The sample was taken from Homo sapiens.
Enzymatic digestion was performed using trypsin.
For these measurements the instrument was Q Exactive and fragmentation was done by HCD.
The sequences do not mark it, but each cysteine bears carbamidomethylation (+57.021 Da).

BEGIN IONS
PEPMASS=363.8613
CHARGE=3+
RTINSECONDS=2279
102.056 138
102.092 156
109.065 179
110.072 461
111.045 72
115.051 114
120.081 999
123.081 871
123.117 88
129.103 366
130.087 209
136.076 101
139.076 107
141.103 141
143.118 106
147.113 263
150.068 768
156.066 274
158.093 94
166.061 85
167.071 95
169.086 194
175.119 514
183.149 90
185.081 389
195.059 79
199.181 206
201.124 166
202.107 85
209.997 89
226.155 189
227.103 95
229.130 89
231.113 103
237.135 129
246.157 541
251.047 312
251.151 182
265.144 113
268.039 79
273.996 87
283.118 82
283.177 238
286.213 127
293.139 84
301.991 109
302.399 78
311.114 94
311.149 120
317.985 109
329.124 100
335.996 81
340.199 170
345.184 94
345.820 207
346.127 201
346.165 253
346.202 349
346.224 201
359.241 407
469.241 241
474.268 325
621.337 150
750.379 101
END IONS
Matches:
1. K(+114.04)PEFDIAR [99%]
Monoisotopic mass: 1088.5615 Da
Precursor error: +0.6 ppm
Bond coverage: 6 of 7
From protein: Transmembrane channel-like protein 6 (TMC6, Q7Z403)
Location: 584-591
Taxon: Homo sapiens
Measured neutral mass: 1088.562 Da
Annotated peaks:
- Imm-E, 102.056
- Imm-F, 120.081
- y1-NH3, 158.093
- y1, 175.119
- y2-NH3, 229.130
- y2, 246.157
- b2, 340.199
- y3, 359.241
- b3, 469.241
- y4, 474.268
- y5, 621.337
- y6, 750.379